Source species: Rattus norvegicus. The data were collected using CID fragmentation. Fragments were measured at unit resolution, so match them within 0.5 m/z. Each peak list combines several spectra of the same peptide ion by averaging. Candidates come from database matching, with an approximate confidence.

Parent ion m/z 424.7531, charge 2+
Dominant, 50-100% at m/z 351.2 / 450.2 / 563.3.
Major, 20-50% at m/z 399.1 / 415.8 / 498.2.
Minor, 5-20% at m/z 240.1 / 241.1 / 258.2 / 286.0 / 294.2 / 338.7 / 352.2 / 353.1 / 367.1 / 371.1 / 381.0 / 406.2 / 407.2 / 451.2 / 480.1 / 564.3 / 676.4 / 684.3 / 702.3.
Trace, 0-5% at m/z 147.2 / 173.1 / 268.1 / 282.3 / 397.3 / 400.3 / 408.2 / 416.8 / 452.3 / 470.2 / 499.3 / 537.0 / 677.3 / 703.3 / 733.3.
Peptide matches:
1. REIVGFK	secure, 98%
Modified residues: none; Monoisotopic mass: 847.4916 Da; Stretches of unproven order: R1-E2
Assignments:
| m/z | ion |
|---|---|
| 258.2 | a2 |
| 268.1 | b2-H2O |
| 282.3 | y5(2+) |
| 286.0 | b2 |
| 294.2 | y2 |
| 351.2 | y3 |
| 352.2 | y3 M+1 |
| 371.1 | a3 |
| 399.1 | b3 |
| 400.3 | b3 M+1 |
| 415.8 | precursor-H2O(2+) |
| 450.2 | y4 |
| 451.2 | y4 M+1 |
| 470.2 | a4 |
| 498.2 | b4 |
| 499.3 | b4 M+1 |
| 563.3 | y5 |
| 564.3 | y5 M+1 |
| 684.3 | b6-H2O |
| 702.3 | b6 |
| 703.3 | b6 M+1 |